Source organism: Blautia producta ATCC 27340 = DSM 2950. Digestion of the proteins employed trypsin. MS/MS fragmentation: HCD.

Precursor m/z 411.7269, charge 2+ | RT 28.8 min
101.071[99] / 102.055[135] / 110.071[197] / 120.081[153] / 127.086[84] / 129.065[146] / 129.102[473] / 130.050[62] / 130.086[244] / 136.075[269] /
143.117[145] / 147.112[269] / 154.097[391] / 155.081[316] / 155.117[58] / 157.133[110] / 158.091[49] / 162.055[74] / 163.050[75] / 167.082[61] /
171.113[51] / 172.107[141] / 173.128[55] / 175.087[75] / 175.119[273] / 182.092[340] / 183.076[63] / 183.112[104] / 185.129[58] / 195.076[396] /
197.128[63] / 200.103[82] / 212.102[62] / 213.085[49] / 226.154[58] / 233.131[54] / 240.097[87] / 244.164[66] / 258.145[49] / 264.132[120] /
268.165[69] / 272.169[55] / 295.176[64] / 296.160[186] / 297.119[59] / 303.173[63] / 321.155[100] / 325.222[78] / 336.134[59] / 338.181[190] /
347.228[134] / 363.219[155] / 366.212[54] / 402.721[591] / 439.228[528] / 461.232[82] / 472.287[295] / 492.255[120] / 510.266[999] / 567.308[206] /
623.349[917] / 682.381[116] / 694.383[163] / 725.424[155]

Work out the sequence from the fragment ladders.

The 2+ precursor at m/z 411.7269 corresponds to a neutral mass of 821.439 Da.

The y series goes from the C-terminus, and its starting value is water plus a proton (19.018):
y1 175.119: +156.101 = R
y2 338.181: +163.062 = Y
y3 439.228: +101.047 = T
y4 510.266: +71.038 = A
y5 623.349: +113.083 = L/I
y6 694.383: +71.034 = A
From the last y ion to the whole peptide (MH+): 128.06 = Q

QALATYR matches; calculated mass 821.440 Da. These steps cannot tell L from I.

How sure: almost certain
Interpreted peaks: {"101.07": "a1", "136.08": "imm. Y", "157.13": "internal-AL-CO", "158.09": "y1-NH3", "172.11": "a2", "175.12": "y1", "182.09": "b2-H2O", "183.08": "b2-NH3", "185.13": "internal-AL", "200.10": "b2", "295.18": "b3-H2O", "296.16": "b3-NH3", "303.17": "y5-H2O²⁺", "321.16": "y2-NH3", "338.18": "y2", "366.21": "b4-H2O", "402.72": "precursor-H2O²⁺", "439.23": "y3", "492.26": "y4-H2O", "510.27": "y4", "623.35": "y5", "694.38": "y6"}